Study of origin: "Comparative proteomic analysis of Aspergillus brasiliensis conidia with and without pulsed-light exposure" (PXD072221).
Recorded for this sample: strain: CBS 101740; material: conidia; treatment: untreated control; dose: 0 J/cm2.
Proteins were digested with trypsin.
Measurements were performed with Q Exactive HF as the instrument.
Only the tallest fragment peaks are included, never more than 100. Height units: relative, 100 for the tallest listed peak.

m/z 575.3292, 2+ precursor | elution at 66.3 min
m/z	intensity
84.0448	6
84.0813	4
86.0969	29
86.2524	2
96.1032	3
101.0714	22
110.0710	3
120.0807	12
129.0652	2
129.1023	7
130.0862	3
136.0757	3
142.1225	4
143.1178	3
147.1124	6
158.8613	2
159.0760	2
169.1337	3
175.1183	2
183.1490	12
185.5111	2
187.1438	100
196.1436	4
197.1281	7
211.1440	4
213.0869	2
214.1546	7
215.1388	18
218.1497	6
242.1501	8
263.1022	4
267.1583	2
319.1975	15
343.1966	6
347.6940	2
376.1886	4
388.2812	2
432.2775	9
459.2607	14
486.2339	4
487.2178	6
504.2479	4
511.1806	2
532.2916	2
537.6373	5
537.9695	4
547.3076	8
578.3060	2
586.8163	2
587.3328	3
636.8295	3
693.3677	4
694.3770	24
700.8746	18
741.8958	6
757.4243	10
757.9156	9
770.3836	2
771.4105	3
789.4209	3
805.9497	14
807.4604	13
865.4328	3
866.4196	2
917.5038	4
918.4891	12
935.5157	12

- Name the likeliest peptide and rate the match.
  TIQIFDLTAK (99%)

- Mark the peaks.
  imm. Q-NH3: 84.0448
imm. K-NH3: 84.0813
imm. L/I: 86.0969
imm. Q: 101.0714
imm. F: 120.0807
y1-H2O: 129.1023
y1-NH3: 130.0862
y1: 147.1124
a2: 187.1438
b2-H2O: 197.1281
IQ-CO internal: 214.1546
b2: 215.1388
y2: 218.1497
IQ internal: 242.1501
FD internal: 263.1022
y3: 319.1975
b3: 343.1966
y6++: 347.6940
IFD internal: 376.1886
y4: 432.2775
y8-H2O++: 459.2607
QIFD internal: 504.2479
y5: 547.3076
y6: 694.3770
y7: 807.4604
y8-H2O: 917.5038
y8-NH3: 918.4891
y8: 935.5157

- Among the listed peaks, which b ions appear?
  b2 and b3.

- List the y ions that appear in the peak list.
  y1, y2, y3, y4, y5, y6, y7 and y8.